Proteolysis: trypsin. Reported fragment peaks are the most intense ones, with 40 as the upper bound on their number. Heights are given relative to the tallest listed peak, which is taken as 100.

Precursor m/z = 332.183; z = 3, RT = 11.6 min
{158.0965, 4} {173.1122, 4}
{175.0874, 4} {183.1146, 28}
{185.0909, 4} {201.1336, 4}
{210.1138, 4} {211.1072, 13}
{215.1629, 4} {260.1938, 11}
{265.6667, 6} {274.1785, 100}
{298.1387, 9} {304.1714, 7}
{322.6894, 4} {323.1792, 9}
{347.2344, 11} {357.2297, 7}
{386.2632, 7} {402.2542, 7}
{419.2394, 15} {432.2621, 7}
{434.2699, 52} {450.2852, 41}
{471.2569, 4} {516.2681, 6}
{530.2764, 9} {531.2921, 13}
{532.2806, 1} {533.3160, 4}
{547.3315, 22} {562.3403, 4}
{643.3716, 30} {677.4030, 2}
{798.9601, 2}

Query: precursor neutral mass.
In daltons, 993.527, from (m/z − 1.00728) × 3.

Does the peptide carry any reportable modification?
None.

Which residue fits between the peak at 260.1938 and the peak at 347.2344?
Observed 87.0406, residue mass 87.0320, matched to serine (S).

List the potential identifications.
MNTTLSSLK (95%)

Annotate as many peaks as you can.
y5^2+ 274.1785, y4 434.2699, y5 547.3315, y2 260.1938, y3 347.2344, y8^2+ 432.2621, y5-NH3^2+ 265.6667

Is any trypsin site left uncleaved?
Count: 0.

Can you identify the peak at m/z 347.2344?
The ion y3 accounts for m/z 347.2344: the last 3 residues (SLK), charge 1+.

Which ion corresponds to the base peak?
m/z 274.1785 is due to y5^2+, that is, the last 5 residues (LSSLK), charge 2+.